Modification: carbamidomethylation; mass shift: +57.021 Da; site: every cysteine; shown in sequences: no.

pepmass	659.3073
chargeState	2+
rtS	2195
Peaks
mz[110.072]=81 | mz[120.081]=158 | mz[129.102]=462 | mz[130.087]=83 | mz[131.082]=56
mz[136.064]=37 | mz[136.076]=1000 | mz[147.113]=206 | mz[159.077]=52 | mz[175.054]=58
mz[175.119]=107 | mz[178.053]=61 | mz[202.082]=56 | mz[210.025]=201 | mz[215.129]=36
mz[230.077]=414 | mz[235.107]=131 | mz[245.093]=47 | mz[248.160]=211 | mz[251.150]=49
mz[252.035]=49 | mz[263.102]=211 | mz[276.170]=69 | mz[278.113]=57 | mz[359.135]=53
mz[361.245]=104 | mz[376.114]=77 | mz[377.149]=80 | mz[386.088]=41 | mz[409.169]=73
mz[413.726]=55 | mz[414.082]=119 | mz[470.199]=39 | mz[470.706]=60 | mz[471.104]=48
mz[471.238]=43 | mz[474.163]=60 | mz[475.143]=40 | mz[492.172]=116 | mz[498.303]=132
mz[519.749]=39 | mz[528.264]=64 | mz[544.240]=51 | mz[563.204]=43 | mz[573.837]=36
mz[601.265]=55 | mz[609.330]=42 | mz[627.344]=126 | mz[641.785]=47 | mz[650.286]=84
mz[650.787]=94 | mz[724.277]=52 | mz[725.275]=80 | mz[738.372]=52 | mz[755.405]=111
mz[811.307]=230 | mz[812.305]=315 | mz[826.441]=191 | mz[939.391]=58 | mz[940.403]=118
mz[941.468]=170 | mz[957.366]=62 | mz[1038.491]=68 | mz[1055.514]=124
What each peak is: 147.113 -> y1 | 248.160 -> y2 | 361.245 -> y3 | 498.303 -> y4 | 627.344 -> y5 | 755.405 -> y6 | 826.441 -> y7 | 413.726 -> y7(2+) | 941.468 -> y8 | 471.238 -> y8(2+) | 1055.514 -> y9 | 528.264 -> y9(2+) | 263.102 -> b2 | 377.149 -> b3 | 492.172 -> b4 | 563.204 -> b5 | 957.366 -> b8 | 129.102 -> y1-H2O | 130.087 -> y1-NH3 | 609.330 -> y5-H2O | 738.372 -> y6-NH3 | 1038.491 -> y9-NH3 | 519.749 -> y9-NH3(2+) | 245.093 -> b2-H2O | 359.135 -> b3-H2O | 474.163 -> b4-H2O | 475.143 -> b4-NH3 | 235.107 -> a2 | 650.787 -> p-NH3(2+) | 202.082 -> internal-ND-CO | 230.077 -> internal-ND | 251.150 -> internal-HL | 278.113 -> internal-YN | 110.072 -> imm(H) | 136.076 -> imm(Y)
Putative peptide: (fo)-AYNDAQEHLTK
Estimated confidence: weak, 60%
Also possible: another sequence or form [weak, 40%]
Measured neutral mass: 1316.600 Da

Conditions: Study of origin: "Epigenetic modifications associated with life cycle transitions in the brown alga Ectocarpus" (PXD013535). Species sampled: Ectocarpus siliculosus. Proteins were proteolysed with trypsin. Run on Q Exactive HF-X, fragmented with HCD.